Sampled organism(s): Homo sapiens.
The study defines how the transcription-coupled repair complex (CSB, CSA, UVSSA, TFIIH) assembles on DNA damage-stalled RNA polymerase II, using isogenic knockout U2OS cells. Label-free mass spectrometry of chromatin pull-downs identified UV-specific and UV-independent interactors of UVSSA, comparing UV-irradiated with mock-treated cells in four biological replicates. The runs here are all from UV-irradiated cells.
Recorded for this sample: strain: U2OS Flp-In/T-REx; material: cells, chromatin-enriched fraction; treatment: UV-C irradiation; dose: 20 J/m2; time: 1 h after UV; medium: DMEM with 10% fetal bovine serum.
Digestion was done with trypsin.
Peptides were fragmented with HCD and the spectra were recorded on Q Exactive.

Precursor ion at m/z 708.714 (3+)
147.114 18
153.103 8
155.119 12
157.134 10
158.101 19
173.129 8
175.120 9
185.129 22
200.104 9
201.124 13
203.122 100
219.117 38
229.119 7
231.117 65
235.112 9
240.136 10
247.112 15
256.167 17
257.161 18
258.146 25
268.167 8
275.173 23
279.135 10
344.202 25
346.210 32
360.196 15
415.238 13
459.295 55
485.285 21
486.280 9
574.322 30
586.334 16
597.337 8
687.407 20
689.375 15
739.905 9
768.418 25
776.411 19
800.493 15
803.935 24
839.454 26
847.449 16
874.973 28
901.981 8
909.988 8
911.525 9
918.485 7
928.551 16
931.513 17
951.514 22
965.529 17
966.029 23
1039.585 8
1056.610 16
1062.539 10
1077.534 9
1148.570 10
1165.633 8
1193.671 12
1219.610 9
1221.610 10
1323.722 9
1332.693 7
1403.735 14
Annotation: none
Ranked matches: unknown
Precursor neutral mass: 2123.120 Da